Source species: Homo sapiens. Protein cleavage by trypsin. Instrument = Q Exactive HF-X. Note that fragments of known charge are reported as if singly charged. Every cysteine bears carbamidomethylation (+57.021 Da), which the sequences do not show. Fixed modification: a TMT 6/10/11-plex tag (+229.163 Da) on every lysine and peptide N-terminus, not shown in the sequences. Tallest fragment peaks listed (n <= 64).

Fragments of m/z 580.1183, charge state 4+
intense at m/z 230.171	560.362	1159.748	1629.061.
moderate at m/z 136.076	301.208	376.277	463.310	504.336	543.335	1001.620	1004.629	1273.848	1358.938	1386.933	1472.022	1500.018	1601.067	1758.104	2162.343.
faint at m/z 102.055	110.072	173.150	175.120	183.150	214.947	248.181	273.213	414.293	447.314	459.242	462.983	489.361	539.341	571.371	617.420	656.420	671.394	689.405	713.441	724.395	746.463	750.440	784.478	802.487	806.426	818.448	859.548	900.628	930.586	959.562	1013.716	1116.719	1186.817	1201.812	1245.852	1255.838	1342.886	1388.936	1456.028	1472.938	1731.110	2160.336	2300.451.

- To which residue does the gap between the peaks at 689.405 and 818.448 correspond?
  For a gap of 129.043, the match is glutamate (E), with residue mass 129.043.

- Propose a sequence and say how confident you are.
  {"EKKISILEEPSK": "very strong, 99%"}

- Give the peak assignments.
  560.36 y3, 230.17 intact tag, 1629.06 b8, 1358.94 a6, 1500.02 b7, 1273.85 b5, 463.31 y2, 376.28 y1, 1386.93 b6, 543.34 y3-NH3, 1758.10 b9, 1601.07 a8, 1472.02 a7, 1245.85 a5, 462.98 b6 3+, 102.06 imm. E, 1255.84 b5-H2O, 1186.82 b4, 689.41 y4, 818.45 y5, 671.39 y4-H2O

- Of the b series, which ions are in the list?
  b4, b5, b6, b7, b8 and b9.

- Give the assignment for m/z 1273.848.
  m/z 1273.848 is due to b5, that is, the first 5 residues (EKKIS), charge 1+.

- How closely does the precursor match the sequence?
  We calculate m/z 580.1183, so the error is +0.1 ppm.

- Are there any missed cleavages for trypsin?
  2 (after K2 and K3).